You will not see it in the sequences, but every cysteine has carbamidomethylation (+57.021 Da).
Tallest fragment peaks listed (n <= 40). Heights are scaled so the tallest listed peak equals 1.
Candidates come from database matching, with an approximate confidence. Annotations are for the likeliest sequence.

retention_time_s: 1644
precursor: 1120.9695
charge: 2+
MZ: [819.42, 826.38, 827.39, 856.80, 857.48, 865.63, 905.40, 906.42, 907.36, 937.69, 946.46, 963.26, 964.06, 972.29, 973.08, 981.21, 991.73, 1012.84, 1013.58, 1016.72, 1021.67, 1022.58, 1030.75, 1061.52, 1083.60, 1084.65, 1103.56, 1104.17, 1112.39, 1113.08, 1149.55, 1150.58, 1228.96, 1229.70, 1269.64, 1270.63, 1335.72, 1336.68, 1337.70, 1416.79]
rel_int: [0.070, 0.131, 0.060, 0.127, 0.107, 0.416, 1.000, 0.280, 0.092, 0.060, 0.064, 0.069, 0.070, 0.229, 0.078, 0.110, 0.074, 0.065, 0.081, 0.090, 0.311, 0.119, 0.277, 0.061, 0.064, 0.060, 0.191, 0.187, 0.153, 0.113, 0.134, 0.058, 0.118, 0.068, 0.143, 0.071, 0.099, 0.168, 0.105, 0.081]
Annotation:
905.40 y16^2
865.63 b15^2
1021.67 b19-H2O^2
972.29 y9
1269.64 b11
1270.63 b11 isotope
1083.60 b9
946.46 b8
Match: CVGDETQRHSVCQGDSGSVY
ID confidence: 99%
Next best: none
Modified residues: only the fixed ones
Theoretical neutral mass: 2239.9222 Da
Precursor mass error: +1.0 ppm
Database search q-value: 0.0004
Organism: Homo sapiens
Order not fixed by the main ion series: C1-D4, E5-R8, S10-V11, C12-D15, S16-Y20

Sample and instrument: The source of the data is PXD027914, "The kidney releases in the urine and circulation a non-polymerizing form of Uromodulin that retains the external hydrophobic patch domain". This one is from Homo sapiens. Sample details: method: Orbitrap Fusion Lumos, chymotrypsin digest, CID. The protein sample was treated with chymotrypsin for digestion. The data were collected using CID fragmentation. Expect fragment mass errors of up to 0.5 m/z.